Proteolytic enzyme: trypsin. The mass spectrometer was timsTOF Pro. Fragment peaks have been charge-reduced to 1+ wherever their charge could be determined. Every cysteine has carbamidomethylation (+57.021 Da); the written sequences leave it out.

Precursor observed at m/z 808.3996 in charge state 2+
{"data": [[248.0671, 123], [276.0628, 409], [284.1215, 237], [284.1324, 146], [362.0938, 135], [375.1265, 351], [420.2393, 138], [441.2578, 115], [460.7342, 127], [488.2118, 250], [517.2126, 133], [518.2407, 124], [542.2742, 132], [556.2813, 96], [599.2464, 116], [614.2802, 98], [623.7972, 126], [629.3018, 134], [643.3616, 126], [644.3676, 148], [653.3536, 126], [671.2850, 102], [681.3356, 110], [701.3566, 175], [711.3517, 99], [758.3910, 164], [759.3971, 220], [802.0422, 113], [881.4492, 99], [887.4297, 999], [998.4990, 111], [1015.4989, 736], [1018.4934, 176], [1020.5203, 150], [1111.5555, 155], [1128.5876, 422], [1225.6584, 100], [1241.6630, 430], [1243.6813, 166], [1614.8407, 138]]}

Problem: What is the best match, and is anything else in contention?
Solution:
  DCVLLQEDFLAHR [secure, 99%]

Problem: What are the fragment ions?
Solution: a2 (248.0671); b2 (276.0628); b3 (375.1265); b4 (488.2118); y9-NH3^2 (556.2813); y5 (643.3616); b6-H2O (711.3517); y6 (758.3910); y7 (887.4297); y8 (1015.4989); y9-NH3 (1111.5555); y9 (1128.5876); y10 (1241.6630)

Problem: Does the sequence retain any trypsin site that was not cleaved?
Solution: Count: 0.